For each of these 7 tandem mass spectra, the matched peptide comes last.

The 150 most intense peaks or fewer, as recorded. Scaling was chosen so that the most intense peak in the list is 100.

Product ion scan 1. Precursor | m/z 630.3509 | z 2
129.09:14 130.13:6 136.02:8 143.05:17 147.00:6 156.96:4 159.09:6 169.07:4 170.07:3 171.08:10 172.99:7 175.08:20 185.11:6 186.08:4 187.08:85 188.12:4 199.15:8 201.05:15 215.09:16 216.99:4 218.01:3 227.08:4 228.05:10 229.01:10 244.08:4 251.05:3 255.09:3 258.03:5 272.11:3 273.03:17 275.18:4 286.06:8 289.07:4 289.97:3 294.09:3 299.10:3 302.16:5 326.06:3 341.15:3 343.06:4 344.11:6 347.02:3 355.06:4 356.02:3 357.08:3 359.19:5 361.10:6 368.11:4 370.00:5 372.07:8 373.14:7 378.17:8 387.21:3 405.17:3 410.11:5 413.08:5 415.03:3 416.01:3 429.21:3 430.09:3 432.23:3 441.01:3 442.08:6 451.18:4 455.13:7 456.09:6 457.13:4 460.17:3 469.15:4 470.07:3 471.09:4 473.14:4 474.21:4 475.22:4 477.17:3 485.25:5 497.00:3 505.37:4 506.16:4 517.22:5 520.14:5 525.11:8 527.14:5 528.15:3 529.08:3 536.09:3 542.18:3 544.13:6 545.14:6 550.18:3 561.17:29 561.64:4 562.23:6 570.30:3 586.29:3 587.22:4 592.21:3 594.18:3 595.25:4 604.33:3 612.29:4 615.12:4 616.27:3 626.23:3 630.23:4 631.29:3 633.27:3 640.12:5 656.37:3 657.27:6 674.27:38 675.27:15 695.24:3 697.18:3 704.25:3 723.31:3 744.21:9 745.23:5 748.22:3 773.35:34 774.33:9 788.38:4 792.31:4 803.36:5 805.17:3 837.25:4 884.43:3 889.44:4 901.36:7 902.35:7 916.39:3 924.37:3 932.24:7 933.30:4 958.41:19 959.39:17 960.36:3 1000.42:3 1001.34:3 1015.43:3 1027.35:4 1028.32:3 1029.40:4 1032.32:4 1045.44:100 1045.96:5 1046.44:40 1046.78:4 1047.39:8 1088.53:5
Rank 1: TISGQVISLADR [99%]
Molecular formula: C53H94N16O19
Calculated monoisotopic mass: 1258.6881 Da
Matched intensity: 40%
Taxon: Trichodesmium erythraeum
Interpreted peaks: 1045.44: y10, 187.08: a2, 674.27: y6, 773.35: y7, 561.17: y5, 175.08: y1, 958.41: y9, 273.03: y2-NH3, 215.09: b2, 675.27: y6 isotope, 774.33: y7 isotope, 378.17: y7-H2O 2+, 901.36: y8, 657.27: y6-NH3, 361.10: y3, 302.16: b3, 359.19: b4, 343.06: y3-H2O, 469.15: b5-H2O, 474.21: y4, 586.29: b6

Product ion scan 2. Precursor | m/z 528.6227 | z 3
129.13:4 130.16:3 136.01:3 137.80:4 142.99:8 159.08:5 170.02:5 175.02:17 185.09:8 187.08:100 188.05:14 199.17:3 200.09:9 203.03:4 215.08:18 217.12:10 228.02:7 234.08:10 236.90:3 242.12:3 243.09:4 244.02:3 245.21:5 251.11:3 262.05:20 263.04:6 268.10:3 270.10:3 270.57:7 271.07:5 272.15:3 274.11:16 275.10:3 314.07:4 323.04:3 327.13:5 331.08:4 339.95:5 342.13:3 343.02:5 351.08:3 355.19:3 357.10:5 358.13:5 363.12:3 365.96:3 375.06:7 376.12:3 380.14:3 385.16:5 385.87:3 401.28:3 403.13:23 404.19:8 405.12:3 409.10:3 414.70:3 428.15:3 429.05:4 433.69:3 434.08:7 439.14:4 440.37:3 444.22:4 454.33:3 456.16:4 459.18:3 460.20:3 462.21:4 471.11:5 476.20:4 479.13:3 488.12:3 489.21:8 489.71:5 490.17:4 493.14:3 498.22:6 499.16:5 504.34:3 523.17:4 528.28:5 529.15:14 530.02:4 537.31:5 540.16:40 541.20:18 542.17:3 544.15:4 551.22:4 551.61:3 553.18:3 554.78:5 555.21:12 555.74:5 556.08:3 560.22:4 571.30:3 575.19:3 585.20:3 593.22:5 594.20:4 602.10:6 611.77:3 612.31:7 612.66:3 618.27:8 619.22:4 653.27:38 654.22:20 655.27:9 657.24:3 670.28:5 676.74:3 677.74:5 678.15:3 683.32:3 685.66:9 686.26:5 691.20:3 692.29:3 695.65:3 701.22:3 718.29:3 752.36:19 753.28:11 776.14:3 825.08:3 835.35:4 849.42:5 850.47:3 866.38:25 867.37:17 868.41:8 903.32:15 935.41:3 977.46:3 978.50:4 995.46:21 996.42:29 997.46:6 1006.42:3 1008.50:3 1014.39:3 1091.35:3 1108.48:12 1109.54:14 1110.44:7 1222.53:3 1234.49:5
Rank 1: TLFNLENVLHEVR [99%]
Molecular formula: C71H114N20O21
Calculated monoisotopic mass: 1582.8467 Da
Matched intensity: 42%
Taxon: Trichodesmium erythraeum
Interpreted peaks: 187.08: a2, 540.16: y4, 653.27: y5, 866.38: y7, 403.13: y3, 995.46: y8, 654.22: y5 isotope, 752.36: y6, 215.08: b2, 541.20: y4 isotope, 175.02: y1, 867.37: y7 isotope, 274.11: y2, 1108.48: y9, 555.21: y9 2+, 753.28: y6 isotope, 685.66: y11 2+, 404.19: y3 isotope, 385.16: y3-H2O, 476.20: b4, 1222.53: y10, 718.29: b6

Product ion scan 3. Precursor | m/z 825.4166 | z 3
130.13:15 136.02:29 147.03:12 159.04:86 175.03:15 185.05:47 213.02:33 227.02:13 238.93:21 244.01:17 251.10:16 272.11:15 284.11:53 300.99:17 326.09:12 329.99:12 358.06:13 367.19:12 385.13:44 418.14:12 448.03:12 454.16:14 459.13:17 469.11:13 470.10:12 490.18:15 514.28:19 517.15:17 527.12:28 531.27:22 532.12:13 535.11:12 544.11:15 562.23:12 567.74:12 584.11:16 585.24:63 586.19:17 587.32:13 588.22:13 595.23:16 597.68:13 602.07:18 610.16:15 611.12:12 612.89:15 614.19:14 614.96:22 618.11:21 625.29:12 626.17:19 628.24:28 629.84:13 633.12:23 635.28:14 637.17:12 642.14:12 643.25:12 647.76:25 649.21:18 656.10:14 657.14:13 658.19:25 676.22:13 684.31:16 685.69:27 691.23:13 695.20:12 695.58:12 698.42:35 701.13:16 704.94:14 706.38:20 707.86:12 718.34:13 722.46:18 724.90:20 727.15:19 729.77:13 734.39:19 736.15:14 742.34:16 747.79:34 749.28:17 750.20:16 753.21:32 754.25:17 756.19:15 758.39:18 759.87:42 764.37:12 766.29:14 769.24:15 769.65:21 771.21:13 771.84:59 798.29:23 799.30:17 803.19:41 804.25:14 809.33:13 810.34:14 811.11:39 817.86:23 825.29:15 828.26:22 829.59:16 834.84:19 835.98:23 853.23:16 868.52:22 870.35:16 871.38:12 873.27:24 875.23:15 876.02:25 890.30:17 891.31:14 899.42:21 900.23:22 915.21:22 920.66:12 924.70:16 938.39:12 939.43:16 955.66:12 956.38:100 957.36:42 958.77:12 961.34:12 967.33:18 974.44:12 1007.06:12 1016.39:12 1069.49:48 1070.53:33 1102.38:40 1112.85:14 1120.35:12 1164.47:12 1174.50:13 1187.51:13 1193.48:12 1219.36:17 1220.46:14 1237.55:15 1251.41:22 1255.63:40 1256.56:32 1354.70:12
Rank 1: VIGDDQQNYSVWIGTNVSITHK [99%]
Molecular formula: C109H168N30O36
Calculated monoisotopic mass: 2473.2238 Da
Matched intensity: 34%
Taxon: Trichodesmium erythraeum
Interpreted peaks: 956.38: y9, 159.04: W immonium, 585.24: y5, 284.11: y2, 1069.49: y10, 185.05: a2, 385.13: y3 or b4, 957.36: y9 isotope, 759.87: b13 2+, 803.19: y14 2+, 1255.63: y11, 1102.38: b10-H2O, 213.02: b2, 1070.53: y10 isotope, 1256.56: y11 isotope, 136.02: Y immonium, 628.24: b6 or y11 2+, 798.29: y7, 899.42: y8, 586.19: y5 isotope, 870.35: b8, 939.43: y9-NH3, 853.23: b8-NH3, 684.31: y6, 756.19: b7, 610.16: b6-H2O or b11 2+, 1354.70: y12, 1120.35: b10, 938.39: y9-H2O, 147.03: y1, 1016.39: b9-NH3, 1164.47: b21 2+

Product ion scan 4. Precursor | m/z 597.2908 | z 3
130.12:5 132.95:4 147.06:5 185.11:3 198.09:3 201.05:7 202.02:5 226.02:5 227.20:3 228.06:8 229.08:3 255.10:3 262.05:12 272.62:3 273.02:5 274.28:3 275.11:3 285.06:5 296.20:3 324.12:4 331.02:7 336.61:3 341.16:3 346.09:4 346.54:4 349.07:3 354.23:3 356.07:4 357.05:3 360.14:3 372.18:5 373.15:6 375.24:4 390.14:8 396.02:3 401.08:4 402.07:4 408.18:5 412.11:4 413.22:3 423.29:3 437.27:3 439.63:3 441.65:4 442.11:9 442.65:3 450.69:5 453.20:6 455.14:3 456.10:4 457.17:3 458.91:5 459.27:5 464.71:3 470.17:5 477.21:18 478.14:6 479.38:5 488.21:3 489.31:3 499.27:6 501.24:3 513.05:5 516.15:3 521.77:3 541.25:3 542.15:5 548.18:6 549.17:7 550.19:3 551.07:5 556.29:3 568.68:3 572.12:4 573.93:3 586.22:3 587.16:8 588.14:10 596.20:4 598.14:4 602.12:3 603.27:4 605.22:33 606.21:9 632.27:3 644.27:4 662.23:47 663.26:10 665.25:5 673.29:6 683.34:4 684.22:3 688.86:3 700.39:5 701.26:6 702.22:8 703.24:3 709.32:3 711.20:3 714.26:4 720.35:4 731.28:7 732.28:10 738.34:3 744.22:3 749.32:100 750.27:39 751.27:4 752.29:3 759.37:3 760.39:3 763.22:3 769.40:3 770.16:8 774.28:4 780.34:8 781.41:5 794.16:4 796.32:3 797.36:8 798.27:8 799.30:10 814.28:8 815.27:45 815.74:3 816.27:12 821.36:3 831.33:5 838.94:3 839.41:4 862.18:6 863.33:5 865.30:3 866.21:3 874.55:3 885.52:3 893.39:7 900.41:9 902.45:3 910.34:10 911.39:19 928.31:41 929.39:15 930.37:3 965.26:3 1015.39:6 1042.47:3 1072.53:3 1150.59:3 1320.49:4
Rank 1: LNGGKDDDLLSGGASQDK [99%]
Molecular formula: C72H120N22O31
Calculated monoisotopic mass: 1788.8490 Da
Matched intensity: 50%
Interpreted peaks: 749.32: y8, 662.23: y7, 815.27: b8, 928.31: b9, 750.27: y8 isotope, 605.22: y6, 911.39: b9-NH3, 477.21: y4, 929.39: b9 isotope, 262.05: y2, 910.34: b9-H2O, 588.14: y6-NH3, 732.28: y8-NH3, 663.26: y7 isotope, 900.41: a9, 606.21: y6 isotope, 798.27: b8-NH3, 587.16: y6-H2O, 228.06: b2, 390.14: y3, 731.28: y8-H2O, 478.14: y4 isotope, 548.18: y5, 470.17: b5, 285.06: b3, 147.06: y1, 1320.49: y13, 324.12: b4-H2O, 644.27: y7-H2O

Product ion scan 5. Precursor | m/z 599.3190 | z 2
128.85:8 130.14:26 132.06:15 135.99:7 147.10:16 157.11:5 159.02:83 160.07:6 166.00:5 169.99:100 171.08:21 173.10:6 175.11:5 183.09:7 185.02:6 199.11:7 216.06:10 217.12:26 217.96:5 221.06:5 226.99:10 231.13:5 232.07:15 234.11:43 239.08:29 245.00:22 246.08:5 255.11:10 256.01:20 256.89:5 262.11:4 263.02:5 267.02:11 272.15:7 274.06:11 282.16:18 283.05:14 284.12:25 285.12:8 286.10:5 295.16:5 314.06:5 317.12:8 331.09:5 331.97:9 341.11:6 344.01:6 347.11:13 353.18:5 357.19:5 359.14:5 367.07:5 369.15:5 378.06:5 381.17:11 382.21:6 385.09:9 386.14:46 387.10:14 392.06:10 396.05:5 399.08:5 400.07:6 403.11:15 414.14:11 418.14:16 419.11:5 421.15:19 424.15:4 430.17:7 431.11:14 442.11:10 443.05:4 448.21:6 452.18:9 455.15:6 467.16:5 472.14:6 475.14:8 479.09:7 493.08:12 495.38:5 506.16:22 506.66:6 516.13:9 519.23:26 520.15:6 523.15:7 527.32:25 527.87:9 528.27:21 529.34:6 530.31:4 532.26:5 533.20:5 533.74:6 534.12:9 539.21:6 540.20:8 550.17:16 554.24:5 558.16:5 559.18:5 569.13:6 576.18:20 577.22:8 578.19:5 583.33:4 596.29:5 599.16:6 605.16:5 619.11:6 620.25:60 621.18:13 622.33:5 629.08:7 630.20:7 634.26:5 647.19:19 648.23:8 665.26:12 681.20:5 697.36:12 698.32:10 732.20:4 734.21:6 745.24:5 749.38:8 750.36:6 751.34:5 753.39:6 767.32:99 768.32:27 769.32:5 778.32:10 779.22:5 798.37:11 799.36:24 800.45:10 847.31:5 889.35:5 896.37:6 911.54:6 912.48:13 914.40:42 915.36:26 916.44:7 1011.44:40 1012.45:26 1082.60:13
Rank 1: WPFFTTAISK [99%]
Molecular formula: C60H84N12O14
Calculated monoisotopic mass: 1196.6230 Da
Matched intensity: 32%
Taxon: Trichodesmium erythraeum
Interpreted peaks: 767.32: y7, 620.25: y6, 234.11: y2, 914.40: y8, 1011.44: y9, 768.32: y7 isotope, 519.23: y5, 915.36: y8 isotope, 1012.45: y9 isotope, 284.12: b2, 506.16: y9 2+, 256.01: a2, 147.10: y1, 550.17: a4, 418.14: y4, 403.11: a3, 431.11: b3, 621.18: y6 isotope, 347.11: y3, 216.06: y2-H2O, 749.38: y7-H2O, 896.37: y8-H2O, 520.15: y5 isotope, 419.11: y4 isotope

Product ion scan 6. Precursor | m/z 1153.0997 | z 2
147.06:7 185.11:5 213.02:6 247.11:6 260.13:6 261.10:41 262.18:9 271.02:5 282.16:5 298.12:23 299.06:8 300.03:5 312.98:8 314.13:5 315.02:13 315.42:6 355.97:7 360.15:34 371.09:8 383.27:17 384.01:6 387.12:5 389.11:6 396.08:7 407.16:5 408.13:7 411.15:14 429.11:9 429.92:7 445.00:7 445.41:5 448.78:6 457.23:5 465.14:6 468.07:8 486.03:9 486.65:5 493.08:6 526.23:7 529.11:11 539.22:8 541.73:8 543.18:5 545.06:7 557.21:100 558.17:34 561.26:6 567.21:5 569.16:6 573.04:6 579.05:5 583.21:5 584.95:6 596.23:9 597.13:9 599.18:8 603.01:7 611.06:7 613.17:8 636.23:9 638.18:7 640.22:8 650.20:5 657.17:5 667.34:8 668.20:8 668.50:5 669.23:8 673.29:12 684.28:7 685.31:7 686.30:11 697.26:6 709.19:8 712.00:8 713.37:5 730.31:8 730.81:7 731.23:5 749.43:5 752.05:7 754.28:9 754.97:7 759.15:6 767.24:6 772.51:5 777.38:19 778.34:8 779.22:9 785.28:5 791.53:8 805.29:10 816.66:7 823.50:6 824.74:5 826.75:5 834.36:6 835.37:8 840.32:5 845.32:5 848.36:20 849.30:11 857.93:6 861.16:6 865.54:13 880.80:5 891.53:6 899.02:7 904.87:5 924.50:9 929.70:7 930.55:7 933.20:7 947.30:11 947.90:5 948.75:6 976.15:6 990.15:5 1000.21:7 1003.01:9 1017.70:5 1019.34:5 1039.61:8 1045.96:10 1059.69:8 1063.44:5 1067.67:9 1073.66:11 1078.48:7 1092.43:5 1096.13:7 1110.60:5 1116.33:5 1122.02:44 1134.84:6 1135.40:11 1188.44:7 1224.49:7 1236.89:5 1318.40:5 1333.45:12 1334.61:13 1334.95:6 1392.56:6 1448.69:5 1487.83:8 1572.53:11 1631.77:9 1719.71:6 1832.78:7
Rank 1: LFVLNSPSNPTGMVYQPAEIK [99%]
Molecular formula: C105H165N25O31S
Calculated monoisotopic mass: 2304.1824 Da
Matched intensity: 28%
Taxon: Trichodesmium erythraeum
Interpreted peaks: 557.21: y5, 261.10: b2, 558.17: y5 isotope, 360.15: b3, 848.36: y7, 1333.45: y12, 849.30: y7 isotope, 1135.40: y10, 947.30: y8, 1631.77: y15, 754.28: b7-NH3, 668.20: y6-NH3, 371.09: y3-H2O, 539.22: y5-H2O, 1832.78: y17, 1078.48: y9, 685.31: y6, 147.06: y1, 260.13: y2, 389.11: y3, 569.16: b5-H2O, 657.17: b6-NH3, 840.32: b8-H2O

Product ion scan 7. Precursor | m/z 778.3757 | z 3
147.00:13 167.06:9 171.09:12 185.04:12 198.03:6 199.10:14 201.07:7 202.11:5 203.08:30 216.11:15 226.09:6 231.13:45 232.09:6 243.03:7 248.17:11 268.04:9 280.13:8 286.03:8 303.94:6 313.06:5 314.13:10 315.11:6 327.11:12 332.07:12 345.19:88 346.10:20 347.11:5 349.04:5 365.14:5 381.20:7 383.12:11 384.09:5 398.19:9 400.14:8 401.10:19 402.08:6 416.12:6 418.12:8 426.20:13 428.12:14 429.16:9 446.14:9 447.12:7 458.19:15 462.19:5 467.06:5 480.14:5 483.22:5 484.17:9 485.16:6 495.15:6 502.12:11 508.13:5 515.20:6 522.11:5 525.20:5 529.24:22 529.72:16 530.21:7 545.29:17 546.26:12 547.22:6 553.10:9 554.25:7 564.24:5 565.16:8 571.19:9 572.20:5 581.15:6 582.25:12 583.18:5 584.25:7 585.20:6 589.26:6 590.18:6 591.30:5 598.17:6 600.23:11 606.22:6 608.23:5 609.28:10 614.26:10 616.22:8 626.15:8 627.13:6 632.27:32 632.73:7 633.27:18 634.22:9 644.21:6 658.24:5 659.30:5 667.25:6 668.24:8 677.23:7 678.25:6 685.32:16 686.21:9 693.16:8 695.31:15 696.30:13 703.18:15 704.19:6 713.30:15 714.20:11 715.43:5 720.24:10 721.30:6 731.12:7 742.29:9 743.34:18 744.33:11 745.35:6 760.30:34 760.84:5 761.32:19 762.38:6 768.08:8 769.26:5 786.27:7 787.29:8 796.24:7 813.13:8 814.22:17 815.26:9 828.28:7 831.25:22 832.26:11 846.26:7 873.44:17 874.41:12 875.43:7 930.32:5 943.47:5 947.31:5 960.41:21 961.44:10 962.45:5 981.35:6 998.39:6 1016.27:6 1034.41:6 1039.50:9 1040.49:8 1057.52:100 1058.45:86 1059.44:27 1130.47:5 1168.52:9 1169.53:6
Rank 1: TETNPTSDTSNQPSIQSSLPTK [99%]
Molecular formula: C95H157N27O41
Calculated monoisotopic mass: 2332.1030 Da
Matched intensity: 36%
Taxon: Trichodesmium erythraeum
Interpreted peaks: 1057.52: y10, 345.19: y3, 231.13: b2, 760.30: y7, 632.27: y6, 203.08: a2, 529.24: y10 2+, 960.41: y9, 743.34: y7-NH3, 873.44: y8, 545.29: y5, 458.19: y4, 428.12: b4-H2O, 147.00: y1, 327.11: y3-H2O, 332.07: b3, 874.41: y8 isotope, 248.17: y2, 614.26: y6-H2O, 961.44: y9 isotope, 1039.50: y10-H2O, 1168.52: y11-NH3, 446.14: b4, 828.28: b8-H2O, 846.26: b8, 1169.53: y11-NH3 isotope, 1034.41: b10, 644.21: b6, 943.47: y9-NH3, 525.20: b5-H2O, 947.31: b9

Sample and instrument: The sample comes from Trichodesmium erythraeum IMS101. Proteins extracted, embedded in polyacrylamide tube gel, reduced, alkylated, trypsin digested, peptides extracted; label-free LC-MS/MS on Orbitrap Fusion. Proteins were subjected to digestion with trypsin. These spectra were measured on Orbitrap Fusion. Low-resolution MS/MS; allow 0.5 m/z on fragment masses.